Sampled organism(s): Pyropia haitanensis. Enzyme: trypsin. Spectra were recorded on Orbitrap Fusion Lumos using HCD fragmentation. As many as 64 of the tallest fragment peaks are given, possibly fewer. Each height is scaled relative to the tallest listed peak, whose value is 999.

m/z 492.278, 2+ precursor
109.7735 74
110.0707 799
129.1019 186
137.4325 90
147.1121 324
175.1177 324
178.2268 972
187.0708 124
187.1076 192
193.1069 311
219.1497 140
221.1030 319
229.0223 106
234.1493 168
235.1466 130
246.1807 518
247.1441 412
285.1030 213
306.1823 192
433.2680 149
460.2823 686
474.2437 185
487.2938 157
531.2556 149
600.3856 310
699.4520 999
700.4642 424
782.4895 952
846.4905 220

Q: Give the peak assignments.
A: 110.07 -> immonium H, 175.12 -> y1, 221.10 -> b2-CH4SO, 285.10 -> b2, 460.28 -> precursor-CH4SO^2, 487.29 -> y4, 600.39 -> y5, 699.45 -> y6, 782.49 -> y7-CH4SO, 846.49 -> y7

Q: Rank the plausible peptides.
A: HM(ox)VILAQR
Assignment confidence: 0.99

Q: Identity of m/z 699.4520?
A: The identity of the m/z 699.4520 peak is y6: the last 6 residues (VILAQR), charge 1+.

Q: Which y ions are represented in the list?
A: y1, y4, y5, y6 and y7.

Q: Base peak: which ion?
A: It is y6 at m/z 699.4520: the last 6 residues (VILAQR), charge 1+.